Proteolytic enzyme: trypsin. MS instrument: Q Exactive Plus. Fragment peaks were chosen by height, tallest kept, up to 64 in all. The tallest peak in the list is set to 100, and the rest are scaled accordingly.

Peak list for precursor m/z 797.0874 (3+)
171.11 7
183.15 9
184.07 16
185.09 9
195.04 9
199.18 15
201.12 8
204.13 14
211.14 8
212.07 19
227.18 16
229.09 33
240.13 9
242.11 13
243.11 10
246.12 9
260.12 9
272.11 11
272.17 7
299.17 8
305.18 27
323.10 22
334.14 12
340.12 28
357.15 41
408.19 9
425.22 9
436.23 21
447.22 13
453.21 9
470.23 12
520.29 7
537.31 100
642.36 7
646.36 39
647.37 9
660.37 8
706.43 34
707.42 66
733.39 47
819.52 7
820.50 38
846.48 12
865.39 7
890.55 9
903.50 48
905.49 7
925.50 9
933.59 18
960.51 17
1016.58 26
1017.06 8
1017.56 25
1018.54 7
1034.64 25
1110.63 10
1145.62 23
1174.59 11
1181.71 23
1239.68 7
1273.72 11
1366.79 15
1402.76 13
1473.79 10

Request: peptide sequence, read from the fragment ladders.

Charge 3+ and m/z 797.0874 put the neutral mass of the precursor at 2388.240 Da.

The y ladder begins at 19.018 (water plus a proton) and is read from the C-terminus:
y2 204.13: +185.11 = possibly G + K
y3 305.18: +101.05 = T
y4 436.23: +131.05 = M
y6 646.36: +210.13 = possibly L/I + P
y7 733.39: +87.03 = S
y8 846.48: +113.09 = L/I
y9 903.50: +57.02 = G
y10 1016.58: +113.08 = L/I
y11 1145.62: +129.04 = E
y12 1273.72: +128.10 = K
y13 1402.76: +129.04 = E
y14 1473.79: +71.03 = A
Final y -> MH+: 915.46 = unidentified residues

The b ions, taken from the N-terminus, build up from a proton (1.007):
b2 229.09: +228.08 = possibly M + P, or N + N
b3 357.15: +128.06 = Q
b4 470.23: +113.08 = L/I

Given the precursor mass, the b ion at 470.23 and the y ion at 1473.79 break bonds that are 446.23 apart: unidentified residues

Result: {228.08}QL{446.23}AEKELGLS{210.13}MT{185.11}, incomplete where a mass is shown. L is written for L/I.

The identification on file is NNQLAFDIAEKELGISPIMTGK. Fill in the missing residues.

NN accounts for the 228.08 gap (calc. 228.086).
AFDI accounts for the 446.23 gap (calc. 446.217).
PI accounts for the 210.13 gap (calc. 210.137).
GK accounts for the 185.11 gap (calc. 185.116).
Calculated mass 2388.236 Da; observed 2388.240 Da.

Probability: 99%
Fragment matches: 204.13 is y2; 305.18 is y3; 436.23 is y4; 646.36 is y6; 733.39 is y7; 846.48 is y8; 903.50 is y9; 1016.58 is y10; 1145.62 is y11; 1273.72 is y12; 1402.76 is y13; 1473.79 is y14; 960.51 is y18^2; 1017.06 is y19^2; 229.09 is b2; 357.15 is b3; 470.23 is b4; 212.07 is b2-NH3; 340.12 is b3-NH3; 453.21 is b4-NH3; 334.14 is internal AFD; 447.22 is internal LAFD
Probable co-eluting peptide: LLGQFTLIGIPPAPR (2+, m/z 796.98): 227.18 is b2; 272.17 is y2; 537.31 is y5; 660.37 is b6; 707.42 is y7; 820.50 is y8; 933.59 is y9; 1034.64 is y10; 1366.79 is y13